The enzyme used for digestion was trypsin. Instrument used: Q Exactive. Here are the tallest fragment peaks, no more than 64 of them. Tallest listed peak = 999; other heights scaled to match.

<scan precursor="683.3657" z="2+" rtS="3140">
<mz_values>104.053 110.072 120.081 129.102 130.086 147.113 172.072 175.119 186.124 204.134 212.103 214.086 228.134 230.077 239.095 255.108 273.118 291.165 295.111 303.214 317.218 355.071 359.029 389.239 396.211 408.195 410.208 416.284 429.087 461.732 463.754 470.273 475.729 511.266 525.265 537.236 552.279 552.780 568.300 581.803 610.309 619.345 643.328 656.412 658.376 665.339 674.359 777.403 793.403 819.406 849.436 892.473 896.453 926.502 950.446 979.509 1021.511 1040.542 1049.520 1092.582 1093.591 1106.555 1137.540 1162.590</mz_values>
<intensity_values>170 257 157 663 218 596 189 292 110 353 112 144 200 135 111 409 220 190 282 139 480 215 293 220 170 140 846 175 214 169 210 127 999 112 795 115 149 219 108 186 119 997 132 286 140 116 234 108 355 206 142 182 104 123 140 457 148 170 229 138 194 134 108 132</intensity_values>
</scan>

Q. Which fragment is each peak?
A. y1+ +K (147.113) | y2+ +G (204.134) | y3+ +L (317.218) | y4+ +V (416.284) | y8+ (896.453) | b4+ (470.273) | b7+ +PDH (819.406) | b7++ (410.208) | b8+ +M (950.446) | b8++ (475.729) | b9+ +V (1049.520) | b9++ (525.265) | b10+ +L (1162.590) | b10++ (581.803) | b11++ +G (610.309) | y1-H2O+ (129.102) | y1-NH3+ (130.086) | y2-H2O+ (186.124) | precursor-H2O++ (674.359) | immonium M (104.053) | immonium H (110.072)

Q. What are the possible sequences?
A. LRAEPDHMVLGK (0.90)

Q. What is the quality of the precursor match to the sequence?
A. The theoretical m/z is 683.3690, which gives an error of -4.8 ppm.

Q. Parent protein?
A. Isoleucine--tRNA ligase, cytoplasmic (IARS1, P41252, Homo sapiens), residues 892 to 903; number of other genes with the same peptide: 1.

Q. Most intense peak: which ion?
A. You are looking at b8++ at m/z 475.729, which corresponds to the first 8 residues (LRAEPDHM), charge 2+.